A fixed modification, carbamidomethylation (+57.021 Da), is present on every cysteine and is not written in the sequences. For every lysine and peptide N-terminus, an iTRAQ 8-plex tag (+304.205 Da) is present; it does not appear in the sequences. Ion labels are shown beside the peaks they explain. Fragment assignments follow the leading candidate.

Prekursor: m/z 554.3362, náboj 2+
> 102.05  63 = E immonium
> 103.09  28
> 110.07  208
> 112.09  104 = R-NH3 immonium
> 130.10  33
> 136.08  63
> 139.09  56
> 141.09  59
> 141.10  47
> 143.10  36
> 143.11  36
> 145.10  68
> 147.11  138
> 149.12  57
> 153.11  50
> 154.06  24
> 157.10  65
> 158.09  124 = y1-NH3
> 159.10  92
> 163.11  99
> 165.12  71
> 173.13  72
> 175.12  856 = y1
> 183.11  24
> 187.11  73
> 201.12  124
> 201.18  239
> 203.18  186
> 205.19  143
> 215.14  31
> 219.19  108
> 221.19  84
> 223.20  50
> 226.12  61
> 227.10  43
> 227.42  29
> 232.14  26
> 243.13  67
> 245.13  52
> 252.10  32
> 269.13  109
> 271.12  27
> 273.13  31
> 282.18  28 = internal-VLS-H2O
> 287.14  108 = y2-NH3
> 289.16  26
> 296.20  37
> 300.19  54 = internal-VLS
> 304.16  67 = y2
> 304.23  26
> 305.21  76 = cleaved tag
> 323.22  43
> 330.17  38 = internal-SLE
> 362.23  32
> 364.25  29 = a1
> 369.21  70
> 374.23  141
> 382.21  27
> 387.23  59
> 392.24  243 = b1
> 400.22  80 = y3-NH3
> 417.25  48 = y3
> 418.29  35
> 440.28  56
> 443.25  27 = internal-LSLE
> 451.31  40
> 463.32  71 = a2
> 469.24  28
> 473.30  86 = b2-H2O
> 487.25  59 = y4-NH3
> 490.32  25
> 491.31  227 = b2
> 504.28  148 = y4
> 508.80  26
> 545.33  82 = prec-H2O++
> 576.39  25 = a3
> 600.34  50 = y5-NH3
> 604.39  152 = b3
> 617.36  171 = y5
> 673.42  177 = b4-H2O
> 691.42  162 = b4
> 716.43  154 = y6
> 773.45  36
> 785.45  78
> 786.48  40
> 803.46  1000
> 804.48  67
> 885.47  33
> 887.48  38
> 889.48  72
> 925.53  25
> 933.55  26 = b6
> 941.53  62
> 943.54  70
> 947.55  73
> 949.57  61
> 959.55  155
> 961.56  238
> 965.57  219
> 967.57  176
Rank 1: SVLSLER [99%]
Chemical formula: C41[13C]7H86N13[15N]O15; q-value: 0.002; Precursor neutral mass: 1106.658 Da; Order not shown by the fragments: none

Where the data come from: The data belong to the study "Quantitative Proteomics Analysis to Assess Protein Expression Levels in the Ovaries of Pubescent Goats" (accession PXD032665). The sample material stems from Capra hircus. Peptides were generated by digestion with trypsin. The measurements were made on Q Exactive HF.